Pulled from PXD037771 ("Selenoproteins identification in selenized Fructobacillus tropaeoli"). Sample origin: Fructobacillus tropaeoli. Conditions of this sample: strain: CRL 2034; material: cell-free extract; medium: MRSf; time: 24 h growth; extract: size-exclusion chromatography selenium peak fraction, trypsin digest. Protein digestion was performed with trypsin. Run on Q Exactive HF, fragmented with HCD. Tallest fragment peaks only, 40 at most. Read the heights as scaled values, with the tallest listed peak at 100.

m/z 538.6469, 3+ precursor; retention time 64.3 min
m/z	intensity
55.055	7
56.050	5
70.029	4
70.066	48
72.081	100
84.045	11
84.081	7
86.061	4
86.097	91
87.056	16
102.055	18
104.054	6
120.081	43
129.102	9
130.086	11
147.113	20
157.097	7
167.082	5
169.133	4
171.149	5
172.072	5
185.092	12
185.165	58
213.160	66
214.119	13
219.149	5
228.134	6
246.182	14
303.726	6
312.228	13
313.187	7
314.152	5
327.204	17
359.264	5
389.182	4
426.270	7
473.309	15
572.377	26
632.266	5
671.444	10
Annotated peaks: y1 = 147.11, y2 = 246.18, y3 = 359.26, y4 = 473.31, y5 = 572.38, y6 = 671.44, b2 = 213.16, b3 = 312.23, y1-H2O = 129.10, y1-NH3 = 130.09, a2 = 185.17, int(PS-CO) = 157.10, int(PS-H2O) = 167.08, int(GN) = 172.07, int(PS) = 185.09, int(VN) = 214.12, int(NL) = 228.13, int(VVN) = 313.19, int(VNL) = 327.20, int(PSFG) = 389.18, int(VVNL) = 426.27, int(PSFGNE) = 632.27, P immonium = 70.07, V immonium = 72.08, E-H2O immonium = 84.05, K-NH3 immonium = 84.08, L/I immonium = 86.10, N immonium = 87.06, E immonium = 102.06, F immonium = 120.08
Best hit: IVVPSFGNEVVNLVK
Reliability: 0.99
Modifications: none | Error: +0.0 ppm | Share of listed intensity explained: 93% | Cleavages seen: 8 of 14 | Protein: Glutamine ABC transporter permease (FTRO_0013720, A0A3F3GXG1) | Protein positions: 140-154 | Species: Fructobacillus tropaeoli | Neutral mass: 1612.919 Da | Residues the ladder does not order: I1-V2, P4-E9